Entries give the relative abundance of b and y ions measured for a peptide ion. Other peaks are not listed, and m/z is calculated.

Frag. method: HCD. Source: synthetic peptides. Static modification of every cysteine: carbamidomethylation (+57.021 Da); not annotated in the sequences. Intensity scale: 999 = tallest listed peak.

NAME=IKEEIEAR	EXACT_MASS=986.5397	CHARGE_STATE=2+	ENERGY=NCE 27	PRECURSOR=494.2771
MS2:
175.12 ... 20 y1+
242.19 ... 180 b2+
246.16 ... 110 y2+
371.23 ... 60 b3+
375.20 ... 40 y3+
437.74 ... 529 y7++
488.28 ... 80 y4+
500.27 ... 20 b4+
613.36 ... 10 b5+
617.33 ... 180 y5+
742.40 ... 30 b6+
746.37 ... 999 y6+
874.46 ... 70 y7+

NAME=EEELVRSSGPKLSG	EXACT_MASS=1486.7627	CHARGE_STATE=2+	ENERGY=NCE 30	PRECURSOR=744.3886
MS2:
259.09 ... 110 b2+
388.14 ... 170 b3+
501.22 ... 60 b4+
501.30 ... 80 y5+
550.82 ... 80 y11++
558.32 ... 50 y6+
606.81 ... 160 b11++
615.35 ... 90 y12++
645.36 ... 80 y7+
663.36 ... 999 b12++
679.87 ... 120 y13++
706.87 ... 300 b13++
732.39 ... 40 y8+
756.39 ... 80 b6+
843.42 ... 30 b7+
888.49 ... 100 y9+
930.45 ... 100 b8+
987.47 ... 270 b9+
1100.64 ... 40 y11+
1212.62 ... 160 b11+
1229.68 ... 30 y12+

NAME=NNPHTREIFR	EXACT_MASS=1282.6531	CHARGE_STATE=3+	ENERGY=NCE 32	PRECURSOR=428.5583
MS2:
175.12 ... 140 y1+
229.09 ... 60 b2+
322.19 ... 40 y2+
360.71 ... 30 y5++
411.24 ... 290 y6++
435.27 ... 40 y3+
479.76 ... 340 y7++
528.29 ... 999 y8++
564.31 ... 40 y4+
585.31 ... 80 y9++

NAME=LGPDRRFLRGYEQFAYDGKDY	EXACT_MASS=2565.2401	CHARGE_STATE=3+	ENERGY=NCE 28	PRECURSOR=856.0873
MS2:
182.08 ... 178 y1+
297.11 ... 143 y2+
383.19 ... 107 b4+
416.18 ... 71 y7++
425.20 ... 143 y3+
482.22 ... 785 y4+
556.33 ... 71 b9++
597.25 ... 107 y5+
730.89 ... 143 b12++
760.31 ... 71 y6+
794.92 ... 71 b13++
831.35 ... 36 y7+
868.46 ... 71 b14++
903.97 ... 143 b15++
978.42 ... 71 y8+
985.51 ... 250 b16++
1014.48 ... 36 y16++
1043.02 ... 999 b17++
1071.53 ... 250 b18++
1092.53 ... 71 y17++
1106.48 ... 36 y9+
1135.58 ... 71 b19++